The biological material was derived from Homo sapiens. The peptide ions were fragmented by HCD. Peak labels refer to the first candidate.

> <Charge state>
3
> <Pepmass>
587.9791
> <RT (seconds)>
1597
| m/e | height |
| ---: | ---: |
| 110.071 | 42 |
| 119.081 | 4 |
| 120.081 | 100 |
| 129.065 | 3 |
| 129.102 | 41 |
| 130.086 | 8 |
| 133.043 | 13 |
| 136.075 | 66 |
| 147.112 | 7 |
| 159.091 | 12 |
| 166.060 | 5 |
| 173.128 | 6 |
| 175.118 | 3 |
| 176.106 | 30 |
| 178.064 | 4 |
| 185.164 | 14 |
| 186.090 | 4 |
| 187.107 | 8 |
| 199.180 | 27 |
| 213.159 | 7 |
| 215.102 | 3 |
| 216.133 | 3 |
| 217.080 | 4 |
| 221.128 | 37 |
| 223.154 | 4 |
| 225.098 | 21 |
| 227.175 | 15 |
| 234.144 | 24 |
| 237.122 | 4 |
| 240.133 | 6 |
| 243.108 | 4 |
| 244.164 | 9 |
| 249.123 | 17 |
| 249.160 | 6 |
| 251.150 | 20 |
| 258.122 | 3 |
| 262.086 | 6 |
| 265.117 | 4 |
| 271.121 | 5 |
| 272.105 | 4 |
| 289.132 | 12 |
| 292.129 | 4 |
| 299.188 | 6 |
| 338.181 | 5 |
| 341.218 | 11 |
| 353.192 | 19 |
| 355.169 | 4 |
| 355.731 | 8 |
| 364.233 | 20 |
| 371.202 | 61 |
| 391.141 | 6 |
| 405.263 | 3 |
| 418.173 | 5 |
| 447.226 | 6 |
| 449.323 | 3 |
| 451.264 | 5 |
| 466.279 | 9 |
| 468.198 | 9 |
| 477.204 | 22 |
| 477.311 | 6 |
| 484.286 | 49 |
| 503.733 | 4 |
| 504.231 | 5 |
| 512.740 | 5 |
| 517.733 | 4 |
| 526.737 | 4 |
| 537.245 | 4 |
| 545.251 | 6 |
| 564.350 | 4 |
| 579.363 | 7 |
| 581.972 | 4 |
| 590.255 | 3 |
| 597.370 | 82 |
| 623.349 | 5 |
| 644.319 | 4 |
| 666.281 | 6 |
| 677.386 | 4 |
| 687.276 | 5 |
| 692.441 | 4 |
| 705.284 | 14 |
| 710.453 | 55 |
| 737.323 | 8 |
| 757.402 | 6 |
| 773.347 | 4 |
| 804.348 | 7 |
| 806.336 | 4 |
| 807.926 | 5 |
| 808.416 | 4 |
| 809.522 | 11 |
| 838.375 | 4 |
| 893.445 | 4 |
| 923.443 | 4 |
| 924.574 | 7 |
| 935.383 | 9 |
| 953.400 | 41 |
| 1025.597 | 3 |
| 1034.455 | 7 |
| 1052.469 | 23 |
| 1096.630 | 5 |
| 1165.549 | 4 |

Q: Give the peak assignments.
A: y1 +K at 147.112, y2 +S at 234.144, y3 +H at 371.202, y4 +I at 484.286, y5 +I at 597.370, y5++ at 299.188, y6 +I at 710.453, y6++ at 355.731, y7 +V at 809.522, y7++ at 405.263, y9 +TD at 1025.597, y10 +A at 1096.630, y12++ +KE at 677.386, y13++ +C(cam) at 757.402, y14++ +T at 807.926, b2 +FT at 249.123, b4 +C(cam)K at 537.245, b6 +EA at 737.323, b7 +T at 838.375, b8 +D at 953.400, b8++ at 477.204, b9 +V at 1052.469, b9++ at 526.737, b10 +I at 1165.549, b14++ at 808.416, y1-H2O at 129.102, y1-NH3 at 130.086, y2-H2O at 216.133, y3-H2O at 353.192, y4-H2O at 466.279, y5-H2O at 579.363, y6-H2O at 692.441, b3-H2O at 391.141, b8-H2O at 935.383, b8-H2O++ at 468.198, b9-H2O at 1034.455, b9-H2O++ at 517.733, a2 at 221.128, p-H2O+++ at 581.972, int VI-CO at 185.164, int DV-CO at 187.107, int II-CO at 199.180, int VI at 213.159, int DV at 215.102, int TD at 217.080, int IH-CO at 223.154, int HS at 225.098, int II at 227.175, int IH at 251.150, int TC(cam) at 262.086, int C(cam)K at 289.132, int IHS at 338.181, int IIH at 364.233, int C(cam)KE at 418.173, int IIHS at 451.264, Imm-H at 110.071, Imm-F at 120.081, Imm-C(cam) at 133.043

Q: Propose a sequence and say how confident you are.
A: {"FTC(cam)KEATDVIIIHSK": "firm"}

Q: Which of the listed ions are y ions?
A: y1, y2, y3, y4, y5, y6, y7, y9, y10, y12, y13 and y14.

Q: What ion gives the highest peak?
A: For m/z 120.081, the assignment is Imm-F: the immonium ion of phenylalanine.